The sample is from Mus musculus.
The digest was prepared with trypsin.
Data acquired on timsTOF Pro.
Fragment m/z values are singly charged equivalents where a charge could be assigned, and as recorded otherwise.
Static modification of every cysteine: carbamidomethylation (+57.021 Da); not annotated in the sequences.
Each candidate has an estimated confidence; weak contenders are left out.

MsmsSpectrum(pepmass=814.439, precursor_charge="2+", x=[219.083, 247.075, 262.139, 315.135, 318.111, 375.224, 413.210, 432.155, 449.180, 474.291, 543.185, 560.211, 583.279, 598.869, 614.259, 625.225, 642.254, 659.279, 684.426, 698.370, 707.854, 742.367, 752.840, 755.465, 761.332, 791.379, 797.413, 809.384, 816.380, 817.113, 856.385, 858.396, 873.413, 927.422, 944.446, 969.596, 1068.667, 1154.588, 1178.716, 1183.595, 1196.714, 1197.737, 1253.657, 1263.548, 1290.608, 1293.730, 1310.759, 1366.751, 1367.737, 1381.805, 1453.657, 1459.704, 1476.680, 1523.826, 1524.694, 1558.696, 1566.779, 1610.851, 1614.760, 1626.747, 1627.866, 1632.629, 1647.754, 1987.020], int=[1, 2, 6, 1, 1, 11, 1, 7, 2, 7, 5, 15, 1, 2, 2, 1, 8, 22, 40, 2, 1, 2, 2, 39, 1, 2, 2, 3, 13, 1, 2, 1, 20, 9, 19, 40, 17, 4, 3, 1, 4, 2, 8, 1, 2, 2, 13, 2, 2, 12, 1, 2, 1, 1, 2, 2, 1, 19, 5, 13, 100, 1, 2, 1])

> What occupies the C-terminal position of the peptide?
D = aspartate.

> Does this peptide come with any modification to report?
Reportable modification: yes; hydroxyisobutyrylation on K7.

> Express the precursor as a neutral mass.
1626.863 Da, where the mass equals 2 times (m/z − 1.00728).

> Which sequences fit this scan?
1) DMANQVK(+86.04)APLVLKD | good, 90%

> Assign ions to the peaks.
a2	219.08
b2	247.08
y2	262.14
b3	318.11
y3	375.22
ANQV internal	413.21
b4	432.16
y4	474.29
b5-17	543.19
b5	560.21
y10^2+	598.87
b6-17	642.25
b6	659.28
y6	684.43
y7	755.47
b7-17	856.39
b7	873.41
b8-17	927.42
b8	944.45
y8	969.60
y9	1068.67
b10	1154.59
y10-18	1178.72
y10	1196.71
b11	1253.66
y11-17	1293.73
y11	1310.76
b12	1366.75
y12	1381.81
prec	1627.87

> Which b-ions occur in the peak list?
b2, b3, b4, b5, b6, b7, b8, b10, b11 and b12.